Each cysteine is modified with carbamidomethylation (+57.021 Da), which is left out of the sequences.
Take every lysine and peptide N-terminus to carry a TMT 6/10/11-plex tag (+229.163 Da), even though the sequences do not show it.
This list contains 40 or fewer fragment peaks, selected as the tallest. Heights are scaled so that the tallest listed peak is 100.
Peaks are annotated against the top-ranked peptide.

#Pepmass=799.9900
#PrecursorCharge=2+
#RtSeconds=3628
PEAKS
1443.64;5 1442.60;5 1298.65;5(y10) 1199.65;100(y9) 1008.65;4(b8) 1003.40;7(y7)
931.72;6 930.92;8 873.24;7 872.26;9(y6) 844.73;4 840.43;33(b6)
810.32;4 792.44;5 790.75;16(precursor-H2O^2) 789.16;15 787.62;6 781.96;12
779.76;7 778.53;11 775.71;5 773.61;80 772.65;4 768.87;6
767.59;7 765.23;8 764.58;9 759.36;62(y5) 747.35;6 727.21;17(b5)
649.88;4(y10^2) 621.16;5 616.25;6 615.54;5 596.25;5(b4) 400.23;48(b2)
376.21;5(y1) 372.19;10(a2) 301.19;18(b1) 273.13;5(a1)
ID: AVPVMIPAQSK (secure, 99%)
Calculated mass: 1597.9631 Da
Error: +1.4 ppm
Explained intensity: 60%
Backbone bonds with an ion: 7 of 10
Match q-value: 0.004
Source protein: Coxsackievirus and adenovirus receptor homolog (Cxadr, P97792)
Measured neutral mass: 1597.965 Da
Peptide ends: one end was not made by the enzyme
Order not shown by the fragments: P3-V4, P7-A8, Q9-S10

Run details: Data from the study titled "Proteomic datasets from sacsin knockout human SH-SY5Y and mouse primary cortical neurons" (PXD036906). This sample is of Mus musculus origin. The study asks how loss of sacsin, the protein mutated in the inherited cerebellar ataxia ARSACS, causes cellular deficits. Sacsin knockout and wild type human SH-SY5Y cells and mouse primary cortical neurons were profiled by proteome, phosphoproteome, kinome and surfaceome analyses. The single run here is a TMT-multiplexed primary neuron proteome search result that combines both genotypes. Protease used: trypsin. The technique used to fragment the peptides was CID. MS2 resolution: low (0.5 m/z tolerance).